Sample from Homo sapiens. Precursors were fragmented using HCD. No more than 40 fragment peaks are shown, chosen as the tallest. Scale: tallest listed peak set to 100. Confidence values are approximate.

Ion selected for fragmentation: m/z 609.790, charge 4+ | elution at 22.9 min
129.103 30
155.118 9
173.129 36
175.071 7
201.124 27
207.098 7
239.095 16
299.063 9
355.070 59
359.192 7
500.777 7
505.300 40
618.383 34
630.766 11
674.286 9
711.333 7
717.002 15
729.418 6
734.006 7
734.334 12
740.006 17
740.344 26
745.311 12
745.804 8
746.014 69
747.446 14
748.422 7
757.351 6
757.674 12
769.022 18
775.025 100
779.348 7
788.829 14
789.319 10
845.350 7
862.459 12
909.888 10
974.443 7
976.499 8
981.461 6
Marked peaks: y2 +TS = 207.098, y5 +KIG = 505.300, y6 +I = 618.383, y8 +DE = 862.459, y9 +N = 976.499, y19+++ = 717.002, y20+++ +S = 746.014, y21+++ +S = 775.025, b2 +LS = 201.124, b16++ = 909.888, y4-H2O = 359.192, y7-H2O = 729.418, a2 = 173.129, SS internal = 175.071
Sequence: LSSGNEENKKEEDNDEIKIGTS (probable)
Mods: none
Elemental formula: C98H162N28O44
Theoretical neutral mass: 2435.1300 Da
Matched intensity: 52%
Bond coverage: 8 of 21
Taxon: Homo sapiens
Residues the ladder does not order: G4-D13, D15-E16, K18-G20, T21-S22